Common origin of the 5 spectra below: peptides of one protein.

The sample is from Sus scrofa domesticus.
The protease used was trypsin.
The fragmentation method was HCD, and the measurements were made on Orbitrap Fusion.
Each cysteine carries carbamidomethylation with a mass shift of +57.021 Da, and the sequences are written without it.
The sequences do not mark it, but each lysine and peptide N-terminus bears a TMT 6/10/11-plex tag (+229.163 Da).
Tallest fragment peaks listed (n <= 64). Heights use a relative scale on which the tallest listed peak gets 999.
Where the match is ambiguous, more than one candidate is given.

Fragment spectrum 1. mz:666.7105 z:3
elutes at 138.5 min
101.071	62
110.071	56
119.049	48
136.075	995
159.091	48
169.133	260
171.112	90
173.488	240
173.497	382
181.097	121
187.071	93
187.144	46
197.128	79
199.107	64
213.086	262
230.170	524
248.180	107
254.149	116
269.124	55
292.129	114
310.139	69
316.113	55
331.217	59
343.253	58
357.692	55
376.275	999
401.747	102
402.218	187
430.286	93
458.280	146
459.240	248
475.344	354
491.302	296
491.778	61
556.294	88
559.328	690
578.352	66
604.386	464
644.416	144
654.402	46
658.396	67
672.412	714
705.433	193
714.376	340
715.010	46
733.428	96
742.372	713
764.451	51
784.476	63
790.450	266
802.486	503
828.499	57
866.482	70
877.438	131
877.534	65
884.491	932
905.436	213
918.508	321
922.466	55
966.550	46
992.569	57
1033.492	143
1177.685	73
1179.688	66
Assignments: 376.28 [y1 +K]; 475.34 [y2 +V]; 604.39 [y3 +E]; 733.43 [y4 +E]; 790.45 [y5 +G]; 918.51 [y7 +GA]; 331.22 [b1 +T]; 430.29 [b2 +V]; 559.33 [b3 +E]; 672.41 [b4 +I]; 884.49 [b6 +PD]; 654.40 [b4-18]; 866.48 [b6-18]; 644.42 [a4]; 254.15 [int(PVG)]; 310.14 [int(PDP)]; 316.11 [int(GEE)]; 230.17 [whole tag]
Best candidate: TVEIPDPVGAGEEVK, very strong
Likely interfering peptide: GDGPWYQYPTIDK (3+), giving 402.22 [b2]; 459.24 [b3]; 491.30 [y2]; 556.29 [b4]; 705.43 [y4]; 742.37 [b5]; 802.49 [y5]; 905.44 [b6]; 1033.49 [b7]

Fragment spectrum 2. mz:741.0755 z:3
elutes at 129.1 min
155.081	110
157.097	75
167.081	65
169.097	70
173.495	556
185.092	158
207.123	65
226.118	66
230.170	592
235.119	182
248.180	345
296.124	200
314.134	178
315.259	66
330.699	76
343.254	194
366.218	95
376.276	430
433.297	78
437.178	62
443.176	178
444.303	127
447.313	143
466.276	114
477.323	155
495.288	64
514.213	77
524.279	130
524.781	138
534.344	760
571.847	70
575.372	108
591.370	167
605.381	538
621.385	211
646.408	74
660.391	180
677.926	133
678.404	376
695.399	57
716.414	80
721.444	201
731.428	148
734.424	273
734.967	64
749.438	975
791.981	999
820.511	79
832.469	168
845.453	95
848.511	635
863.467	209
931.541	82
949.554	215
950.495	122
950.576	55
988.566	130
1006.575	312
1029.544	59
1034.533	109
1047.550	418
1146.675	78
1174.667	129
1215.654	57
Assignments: 376.28 [y1 +K]; 477.32 [y2 +T]; 534.34 [y3 +G]; 605.38 [y4 +A]; 734.42 [y5 +E]; 863.47 [y6 +E]; 950.50 [y7 +S]; 1047.55 [y8 +P]; 524.28 [y8^2]; 343.25 [b1 +L]; 444.30 [b2 +T]; 591.37 [b3 +F]; 678.40 [b4 +S]; 749.44 [b5 +A]; 848.51 [b6 +V]; 949.55 [b7 +T]; 1006.58 [b8 +G]; 1174.67 [b10 +PA]; 716.41 [y5-18]; 845.45 [y6-18]; 1029.54 [y8-18]; 660.39 [b4-18]; 731.43 [b5-18]; 931.54 [b7-18]; 988.57 [b8-18]; 315.26 [a1]; 721.44 [a5]; 820.51 [a6]; 1146.68 [a10]; 155.08 [int(GP)]; 157.10 [int(PS-28)]; 167.08 [int(PS-18)]; 169.10 [int(PA)]; 185.09 [int(PS)]; 226.12 [int(GPA)]; 296.12 [int(PSE-18)]; 314.13 [int(PSE)]; 443.18 [int(PSEE)]; 514.21 [int(PSEEA)]; 230.17 [whole tag]; 524.78 [y8^2 isotope]
Best candidate: LTFSAVTGPAPSEEAGTK, very strong

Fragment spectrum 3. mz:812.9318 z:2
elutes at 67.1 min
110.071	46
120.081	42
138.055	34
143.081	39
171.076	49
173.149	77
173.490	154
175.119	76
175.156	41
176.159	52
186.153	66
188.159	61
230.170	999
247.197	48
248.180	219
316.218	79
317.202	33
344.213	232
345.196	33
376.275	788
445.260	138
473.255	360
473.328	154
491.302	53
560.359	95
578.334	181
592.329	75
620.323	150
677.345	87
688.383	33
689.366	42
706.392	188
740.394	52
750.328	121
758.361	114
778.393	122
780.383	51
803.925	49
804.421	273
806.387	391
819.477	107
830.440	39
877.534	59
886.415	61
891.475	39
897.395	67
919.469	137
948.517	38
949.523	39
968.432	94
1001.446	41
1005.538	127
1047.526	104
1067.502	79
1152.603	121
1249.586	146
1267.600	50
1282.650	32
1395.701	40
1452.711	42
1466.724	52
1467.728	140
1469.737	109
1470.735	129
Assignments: 376.28 [y1 +K]; 491.30 [y2 +D]; 578.33 [y3 +S]; 706.39 [y4 +Q]; 819.48 [y5 +I]; 948.52 [y6 +E]; 1005.54 [y7 +G]; 1152.60 [y8 +F]; 344.21 [b1 +N]; 473.26 [b2 +E]; 620.32 [b3 +F]; 677.35 [b4 +G]; 806.39 [b5 +E]; 919.47 [b6 +I]; 1047.53 [b7 +Q]; 1249.59 [b9 +SD]; 688.38 [y4-18]; 689.37 [y4-17]; 316.22 [a1]; 445.26 [a2]; 592.33 [a3]; 778.39 [a5]; 891.48 [a6]; 803.93 [parent-18^2]; 804.42 [parent-17^2]; 120.08 [immonium F]; 230.17 [whole tag]; 949.52 [y6 isotope]
Best candidate: NEFGEIQSDK, very strong

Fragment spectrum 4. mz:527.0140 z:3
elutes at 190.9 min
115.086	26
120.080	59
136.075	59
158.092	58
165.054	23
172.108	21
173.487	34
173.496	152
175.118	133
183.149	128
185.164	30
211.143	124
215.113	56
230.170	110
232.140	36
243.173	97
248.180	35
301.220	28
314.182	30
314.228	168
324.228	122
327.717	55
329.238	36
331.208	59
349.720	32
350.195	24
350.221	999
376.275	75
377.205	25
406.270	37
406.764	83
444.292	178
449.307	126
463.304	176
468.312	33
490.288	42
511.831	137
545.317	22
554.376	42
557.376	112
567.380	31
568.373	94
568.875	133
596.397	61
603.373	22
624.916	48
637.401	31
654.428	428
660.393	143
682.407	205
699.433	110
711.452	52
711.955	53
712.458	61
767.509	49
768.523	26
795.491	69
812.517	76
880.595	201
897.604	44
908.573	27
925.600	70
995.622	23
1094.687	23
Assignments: 175.12 [y1 +R]; 232.14 [y2 +G]; 331.21 [y3 +V]; 444.29 [y4 +L]; 557.38 [y5 +L]; 654.43 [y6 +P]; 327.72 [y6^2]; 767.51 [y7 +L]; 880.60 [y8 +L]; 995.62 [y9 +D]; 1094.69 [y10 +V]; 329.24 [b1 +V]; 243.17 [b2^2 +R]; 699.43 [b4 +VD]; 350.22 [b4^2]; 812.52 [b5 +L]; 406.76 [b5^2]; 925.60 [b6 +L]; 463.30 [b6^2]; 511.83 [b7^2 +P]; 568.37 [b8^2 +L]; 624.92 [b9^2 +L]; 158.09 [y1-17]; 215.11 [y2-17]; 314.18 [y3-17]; 637.40 [y6-17]; 468.31 [b2-17]; 567.38 [b3-17]; 682.41 [b4-17]; 795.49 [b5-17]; 908.57 [b6-17]; 897.60 [a6]; 183.15 [int(LP-28)]; 211.14 [int(LP)]; 324.23 [int(LLP)]; 230.17 [whole tag]
Best candidate: VRVDLLPLLVGR, very strong

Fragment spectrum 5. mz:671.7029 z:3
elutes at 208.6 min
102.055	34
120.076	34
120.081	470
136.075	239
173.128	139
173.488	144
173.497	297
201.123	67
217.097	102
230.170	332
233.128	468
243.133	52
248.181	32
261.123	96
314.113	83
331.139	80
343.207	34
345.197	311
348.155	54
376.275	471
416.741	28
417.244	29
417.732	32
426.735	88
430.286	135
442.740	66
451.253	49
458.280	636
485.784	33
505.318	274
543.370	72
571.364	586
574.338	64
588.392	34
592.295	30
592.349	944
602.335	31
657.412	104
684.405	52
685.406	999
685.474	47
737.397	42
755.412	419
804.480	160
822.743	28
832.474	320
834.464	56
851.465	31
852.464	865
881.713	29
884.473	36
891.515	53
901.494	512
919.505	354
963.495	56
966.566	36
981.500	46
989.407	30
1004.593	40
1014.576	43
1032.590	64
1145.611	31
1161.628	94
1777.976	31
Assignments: 376.28 [y1 +K]; 505.32 [y2 +E]; 592.35 [y3 +S]; 755.41 [y4 +Y]; 852.46 [y5 +P]; 426.74 [y5^2]; 981.50 [y6 +E]; 345.20 [b1 +D]; 458.28 [b2 +L]; 571.36 [b3 +L]; 685.41 [b4 +N]; 832.47 [b5 +F]; 919.51 [b6 +S]; 1032.59 [b7 +L]; 1161.63 [b8 +E]; 574.34 [y3-18]; 737.40 [y4-18]; 417.73 [y5-18^2]; 963.50 [y6-18]; 901.49 [b6-18]; 1014.58 [b7-18]; 430.29 [a2]; 543.37 [a3]; 657.41 [a4]; 804.48 [a5]; 891.52 [a6]; 1004.59 [a7]; 173.13 [int(SL-28)]; 201.12 [int(SL)]; 233.13 [int(PY-28)]; 243.13 [int(LE)]; 261.12 [int(PY)]; 348.16 [int(PYS)]; 102.06 [immonium E]; 120.08 [immonium F]; 136.08 [immonium Y]; 230.17 [whole tag]
Best candidate: DLLNFSLEPYSEK, very strong

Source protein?
Protein-glutamine gamma-glutamyltransferase 2 (TGM2, A0A0B8RZZ6).

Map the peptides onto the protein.
LTFSAVTGPAPSEEAGTK (57-74), NEFGEIQSDK (318-327), DLLNFSLEPYSEK (528-540), TVEIPDPVGAGEEVK (635-649), VRVDLLPLLVGR (650-661).

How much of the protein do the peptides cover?
The peptides cover 68 of the 687 residues, i.e. 10%.